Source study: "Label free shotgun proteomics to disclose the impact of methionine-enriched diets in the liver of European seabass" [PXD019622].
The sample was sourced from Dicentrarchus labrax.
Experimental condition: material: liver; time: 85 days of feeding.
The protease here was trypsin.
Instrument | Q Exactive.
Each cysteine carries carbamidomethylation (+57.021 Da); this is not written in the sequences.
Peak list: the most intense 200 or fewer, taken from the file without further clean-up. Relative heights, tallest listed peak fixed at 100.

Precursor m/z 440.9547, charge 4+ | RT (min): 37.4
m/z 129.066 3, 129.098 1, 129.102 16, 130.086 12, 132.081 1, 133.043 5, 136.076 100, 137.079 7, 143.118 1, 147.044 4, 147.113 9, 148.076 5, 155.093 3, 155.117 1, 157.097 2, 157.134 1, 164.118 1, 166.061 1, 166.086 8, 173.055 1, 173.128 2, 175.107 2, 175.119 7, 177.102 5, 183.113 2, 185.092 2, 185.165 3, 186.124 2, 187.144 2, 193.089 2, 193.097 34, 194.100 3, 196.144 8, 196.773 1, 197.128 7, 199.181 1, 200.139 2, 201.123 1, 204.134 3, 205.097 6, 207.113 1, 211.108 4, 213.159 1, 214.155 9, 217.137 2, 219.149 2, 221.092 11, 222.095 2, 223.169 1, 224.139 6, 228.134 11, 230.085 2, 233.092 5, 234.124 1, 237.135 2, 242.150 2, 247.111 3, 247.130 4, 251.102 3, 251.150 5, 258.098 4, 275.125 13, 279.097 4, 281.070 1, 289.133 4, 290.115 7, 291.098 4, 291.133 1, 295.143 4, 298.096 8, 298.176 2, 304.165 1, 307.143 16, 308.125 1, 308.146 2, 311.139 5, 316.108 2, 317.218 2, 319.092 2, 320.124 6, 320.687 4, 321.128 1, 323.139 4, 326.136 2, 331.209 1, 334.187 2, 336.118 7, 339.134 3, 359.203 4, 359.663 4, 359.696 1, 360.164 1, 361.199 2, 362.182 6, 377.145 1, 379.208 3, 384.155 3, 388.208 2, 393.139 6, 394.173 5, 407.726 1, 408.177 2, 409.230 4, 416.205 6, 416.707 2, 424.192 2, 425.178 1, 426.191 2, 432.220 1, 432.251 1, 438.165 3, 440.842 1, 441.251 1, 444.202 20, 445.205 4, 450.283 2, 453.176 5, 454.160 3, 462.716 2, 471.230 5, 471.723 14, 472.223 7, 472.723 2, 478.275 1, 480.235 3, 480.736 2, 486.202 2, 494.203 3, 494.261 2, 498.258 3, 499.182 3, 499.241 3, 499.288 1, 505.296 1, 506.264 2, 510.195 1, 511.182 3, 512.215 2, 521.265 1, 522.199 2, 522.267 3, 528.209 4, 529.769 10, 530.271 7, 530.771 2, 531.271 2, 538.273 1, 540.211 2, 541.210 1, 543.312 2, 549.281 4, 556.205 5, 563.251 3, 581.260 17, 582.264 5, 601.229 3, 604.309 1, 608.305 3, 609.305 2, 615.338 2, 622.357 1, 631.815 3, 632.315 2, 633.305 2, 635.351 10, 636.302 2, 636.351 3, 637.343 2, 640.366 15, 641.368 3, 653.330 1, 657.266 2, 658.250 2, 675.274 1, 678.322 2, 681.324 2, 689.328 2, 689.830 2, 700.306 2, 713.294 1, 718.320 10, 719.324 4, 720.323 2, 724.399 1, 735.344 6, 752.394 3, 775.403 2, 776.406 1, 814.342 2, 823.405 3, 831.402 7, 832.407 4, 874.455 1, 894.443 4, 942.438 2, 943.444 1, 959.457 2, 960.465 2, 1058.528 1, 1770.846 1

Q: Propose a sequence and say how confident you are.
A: YGYDGFVQLHHHCK
P(correct): 0.99

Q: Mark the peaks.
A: 147.113 y1, 307.143 y2, 444.202 y3, 581.260 y4, 291.133 y4++, 718.320 y5, 359.663 y5++, 831.402 y6, 416.205 y6++, 959.457 y7, 480.235 y7++, 1058.528 y8, 529.769 y8++, 631.815 y10++, 689.328 y11++, 221.092 b2, 384.155 b3, 499.182 b4, 556.205 b5, 129.102 y1-H2O, 130.086 y1-NH3, 289.133 y2-H2O, 290.115 y2-NH3, 426.191 y3-H2O, 563.251 y4-H2O, 942.438 y7-NH3, 471.723 y7-NH3++, 193.097 a2, 528.209 a5, 173.055 int. DG, 177.102 int. GF-CO, 200.139 int. VQ-CO, 205.097 int. GF, 214.155 int. QL-CO, 228.134 int. VQ, 242.150 int. QL, 247.130 int. HH-CO, 251.102 int. YD-CO, 251.150 int. LH, 275.125 int. HH, 279.097 int. YD, 298.096 int. HC, 304.165 int. GFV, 320.124 int. DGF, 336.118 int. GYD, 379.208 int. QLH, 388.208 int. LHH, 393.139 int. GYDG, 432.220 int. GFVQ, 478.275 int. VQLH, 133.043 Imm-C(cam), 136.076 Imm-Y, 137.079 Imm-Y iso1, 194.100 a2 iso1, 222.095 b2 iso1, 308.146 y2 iso1, 321.128 int. DGF iso1, 360.164 y5++ iso1, 416.707 y6++ iso1, 445.205 y3 iso1, 472.223 y7-NH3++ iso1, 472.723 y7-NH3++ iso2, 480.736 y7++ iso1, 530.271 y8++ iso1, 530.771 y8++ iso2, 531.271 y8++ iso3, 582.264 y4 iso1, 632.315 y10++ iso1, 689.830 y11++ iso1, 719.324 y5 iso1, 720.323 y5 iso2, 832.407 y6 iso1, 943.444 y7-NH3 iso1, 960.465 y7 iso1

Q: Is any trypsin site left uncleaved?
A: Missed sites: 0.

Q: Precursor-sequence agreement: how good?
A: The theoretical value, m/z 440.9545, yields a relative error of +0.4 ppm.

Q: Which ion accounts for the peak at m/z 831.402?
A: For m/z 831.402, the assignment is y6: the last 6 residues (LHHHCK), charge 1+.

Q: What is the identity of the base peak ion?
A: The ion Imm-Y gives the peak at m/z 136.076; it corresponds to the immonium ion of tyrosine.